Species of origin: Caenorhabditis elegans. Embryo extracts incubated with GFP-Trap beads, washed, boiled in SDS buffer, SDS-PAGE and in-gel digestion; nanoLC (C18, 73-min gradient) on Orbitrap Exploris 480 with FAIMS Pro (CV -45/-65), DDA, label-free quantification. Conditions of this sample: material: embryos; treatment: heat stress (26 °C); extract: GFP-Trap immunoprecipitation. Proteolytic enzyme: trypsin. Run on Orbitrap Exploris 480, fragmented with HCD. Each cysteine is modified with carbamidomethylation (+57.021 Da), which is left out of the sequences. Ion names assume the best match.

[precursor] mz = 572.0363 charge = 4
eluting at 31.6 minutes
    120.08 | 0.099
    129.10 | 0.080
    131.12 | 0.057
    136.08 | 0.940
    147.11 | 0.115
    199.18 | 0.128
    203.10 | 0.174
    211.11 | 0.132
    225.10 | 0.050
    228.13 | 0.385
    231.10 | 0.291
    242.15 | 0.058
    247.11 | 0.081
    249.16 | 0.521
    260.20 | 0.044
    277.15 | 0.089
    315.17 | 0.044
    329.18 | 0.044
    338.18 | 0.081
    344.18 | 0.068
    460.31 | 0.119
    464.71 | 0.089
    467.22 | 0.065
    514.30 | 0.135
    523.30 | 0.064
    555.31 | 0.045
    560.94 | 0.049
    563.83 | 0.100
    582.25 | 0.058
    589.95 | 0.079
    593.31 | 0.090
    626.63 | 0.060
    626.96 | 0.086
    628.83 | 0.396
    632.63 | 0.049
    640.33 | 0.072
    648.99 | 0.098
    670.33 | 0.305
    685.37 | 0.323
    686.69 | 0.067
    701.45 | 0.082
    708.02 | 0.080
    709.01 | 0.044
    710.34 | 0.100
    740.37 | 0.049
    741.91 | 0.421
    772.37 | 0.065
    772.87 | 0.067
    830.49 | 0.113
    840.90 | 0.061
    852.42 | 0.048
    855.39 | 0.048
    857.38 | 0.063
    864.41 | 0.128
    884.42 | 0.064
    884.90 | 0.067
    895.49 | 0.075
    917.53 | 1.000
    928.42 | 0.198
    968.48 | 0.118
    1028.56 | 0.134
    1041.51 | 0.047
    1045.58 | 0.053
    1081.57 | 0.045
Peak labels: 338.18 = y2 +YR, 467.22 = y3 +E, 582.25 = y4 +D, 710.34 = y5 +K, 857.38 = y6 +M[Oxidation], 928.42 = y7 +A, 464.71 = y7^2, 1041.51 = y8 +I, 772.37 = y13^2, 840.90 = y14^2 +H, 560.94 = y14^3, 884.42 = y15^2 +S, 589.95 = y15^3, 632.63 = y16^3 +Q, 670.33 = y17^3 +L, 708.02 = y18^3 +L, 277.15 = b2 +YL, 852.42 = y15-CH4SO^2, 249.16 = a2, 315.17 = SNL internal, 329.18 = LQS internal, 136.08 = imm Y, 772.87 = y13^2 isotope
Putative peptide: YLLQSHSTSNLIAM[Oxidation]KDEYR
Conf.: very strong
Modifications: oxidation on M14
Elemental formula: C99H157N27O33S
Mass error: +0.1 ppm
Explained intensity: 36%
Backbone bonds with an ion: 13 of 18
Protein match: CAP-G condensin subunit (capg-2, Q20818)
Organism: Caenorhabditis elegans
Measured neutral mass: 2284.116 Da
Residues the ladder does not order: S7-L11, Y18-R19